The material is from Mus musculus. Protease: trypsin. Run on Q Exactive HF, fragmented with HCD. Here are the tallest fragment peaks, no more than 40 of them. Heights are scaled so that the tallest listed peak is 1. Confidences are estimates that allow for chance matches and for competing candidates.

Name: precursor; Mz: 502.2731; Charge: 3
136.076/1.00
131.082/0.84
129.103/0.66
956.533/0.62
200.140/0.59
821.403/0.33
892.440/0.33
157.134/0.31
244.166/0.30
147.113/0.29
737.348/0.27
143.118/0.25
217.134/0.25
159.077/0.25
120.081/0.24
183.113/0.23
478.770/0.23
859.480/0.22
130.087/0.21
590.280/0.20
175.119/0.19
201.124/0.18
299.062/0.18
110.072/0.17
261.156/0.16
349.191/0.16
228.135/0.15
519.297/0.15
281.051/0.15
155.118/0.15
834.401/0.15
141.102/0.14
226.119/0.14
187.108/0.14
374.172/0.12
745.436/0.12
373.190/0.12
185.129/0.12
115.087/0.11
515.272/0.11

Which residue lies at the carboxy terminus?
Residue: lysine (K).

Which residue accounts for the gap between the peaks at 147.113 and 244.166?
The residue matching the gap of 97.053 is proline (P), residue mass 97.053.

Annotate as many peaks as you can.
mz,ion
120.08,imm. F
129.10,y1-H2O
130.09,y1-NH3
131.08,a2
136.08,imm. Y
147.11,y1
159.08,b2
200.14,int NI-CO
228.14,int NI
244.17,y2
478.77,y8^2
515.27,int PNFR
745.44,y6
859.48,y7
956.53,y8

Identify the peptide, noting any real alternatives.
SANIYPNFRPTPK [very likely]
Likely interfering peptide: IAGNMGLAMK/2 at m/z 503.27, with b2 185.13, y3 349.19, y5 519.30, y8 821.40, y9 892.44